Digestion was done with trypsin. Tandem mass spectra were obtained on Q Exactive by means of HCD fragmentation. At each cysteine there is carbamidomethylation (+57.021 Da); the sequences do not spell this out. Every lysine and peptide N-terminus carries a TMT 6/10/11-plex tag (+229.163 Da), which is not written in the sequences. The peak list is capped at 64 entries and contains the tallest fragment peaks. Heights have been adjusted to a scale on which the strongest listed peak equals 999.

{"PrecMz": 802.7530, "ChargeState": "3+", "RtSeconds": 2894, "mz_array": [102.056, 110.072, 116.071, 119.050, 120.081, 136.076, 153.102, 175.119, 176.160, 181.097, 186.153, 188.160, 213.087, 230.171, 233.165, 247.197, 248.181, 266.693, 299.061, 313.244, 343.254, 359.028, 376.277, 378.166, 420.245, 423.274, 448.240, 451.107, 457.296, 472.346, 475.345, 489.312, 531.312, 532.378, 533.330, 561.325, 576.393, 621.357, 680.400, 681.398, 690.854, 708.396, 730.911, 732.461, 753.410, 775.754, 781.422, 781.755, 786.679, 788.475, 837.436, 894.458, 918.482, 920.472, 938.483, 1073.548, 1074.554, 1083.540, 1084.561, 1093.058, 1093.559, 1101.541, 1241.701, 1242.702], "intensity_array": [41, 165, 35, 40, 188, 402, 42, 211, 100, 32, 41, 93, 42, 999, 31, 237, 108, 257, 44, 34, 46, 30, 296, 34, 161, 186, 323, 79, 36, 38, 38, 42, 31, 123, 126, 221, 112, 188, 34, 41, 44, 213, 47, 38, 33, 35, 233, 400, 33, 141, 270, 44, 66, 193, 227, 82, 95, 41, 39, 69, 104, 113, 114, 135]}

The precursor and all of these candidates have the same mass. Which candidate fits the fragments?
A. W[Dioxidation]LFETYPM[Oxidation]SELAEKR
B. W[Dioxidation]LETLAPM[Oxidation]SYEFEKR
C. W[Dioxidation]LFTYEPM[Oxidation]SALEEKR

The peptide is W[Dioxidation]LFETYPM[Oxidation]SELAEKR (A).

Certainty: 85%
Ion assignments: 175.119 -> y1; 532.378 -> y2; 266.693 -> y2++; 732.461 -> y4; 423.274 -> y5++; 531.312 -> y7++; 448.240 -> b1; 561.325 -> b2; 708.396 -> b3; 837.436 -> b4; 938.483 -> b5; 1101.541 -> b6; 1241.701 -> y9-CH4SO; 920.472 -> b5-H2O; 1083.540 -> b6-H2O; 420.245 -> a1; 533.330 -> a2; 680.400 -> a3; 1073.548 -> a6; 781.422 -> prec-CH4SO+++; 378.166 -> internal FET; 102.056 -> imm E; 120.081 -> imm F; 136.076 -> imm Y; 230.171 -> cleaved tag; 781.755 -> prec-CH4SO+++ M+1; 1074.554 -> a6 M+1; 1242.702 -> y9-CH4SO M+1